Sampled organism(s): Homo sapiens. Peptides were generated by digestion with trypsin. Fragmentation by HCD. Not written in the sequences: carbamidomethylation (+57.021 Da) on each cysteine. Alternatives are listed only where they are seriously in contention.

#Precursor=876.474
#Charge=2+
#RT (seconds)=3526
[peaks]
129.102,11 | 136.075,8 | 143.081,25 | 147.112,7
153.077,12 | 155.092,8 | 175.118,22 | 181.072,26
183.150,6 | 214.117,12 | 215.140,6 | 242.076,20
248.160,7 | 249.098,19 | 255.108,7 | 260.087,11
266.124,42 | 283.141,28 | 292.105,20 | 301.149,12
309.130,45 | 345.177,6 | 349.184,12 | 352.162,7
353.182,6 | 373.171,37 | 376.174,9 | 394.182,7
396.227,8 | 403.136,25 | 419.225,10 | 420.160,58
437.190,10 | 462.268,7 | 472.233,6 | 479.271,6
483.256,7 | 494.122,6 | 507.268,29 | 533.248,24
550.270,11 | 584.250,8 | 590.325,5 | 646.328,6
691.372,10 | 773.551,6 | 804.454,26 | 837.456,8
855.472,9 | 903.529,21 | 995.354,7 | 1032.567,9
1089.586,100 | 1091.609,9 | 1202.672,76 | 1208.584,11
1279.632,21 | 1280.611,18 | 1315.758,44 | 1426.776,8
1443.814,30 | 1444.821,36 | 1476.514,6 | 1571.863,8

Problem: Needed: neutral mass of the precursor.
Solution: That works out to 1750.933 Da: (m/z − 1.00728) × 2.

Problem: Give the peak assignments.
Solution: 153.077 a1, 175.118 y1, 181.072 b1, 215.140 LT internal, 292.105 b2-NH3, 309.130 b2, 349.184 y3, 420.160 b3-NH3, 437.190 b3, 462.268 y4, 533.248 b4-NH3, 550.270 b4, 590.325 y5, 646.328 b5-NH3, 691.372 y6, 804.454 y7, 903.529 y8, 1032.567 y9, 1089.586 y10, 1202.672 y11, 1315.758 y12, 1426.776 y13-NH3, 1443.814 y13, 1444.821 y13 13C, 1571.863 y14

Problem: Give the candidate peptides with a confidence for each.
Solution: (+43.01)-HQQLLGEVLTQLSSR
Match confidence: 0.99

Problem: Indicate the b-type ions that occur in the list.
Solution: b1, b2, b3 and b4.

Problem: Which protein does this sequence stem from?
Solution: Cullin-1 (CUL1, Q13616), residues 727 to 741.

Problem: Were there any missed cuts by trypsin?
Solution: Missed sites: 0.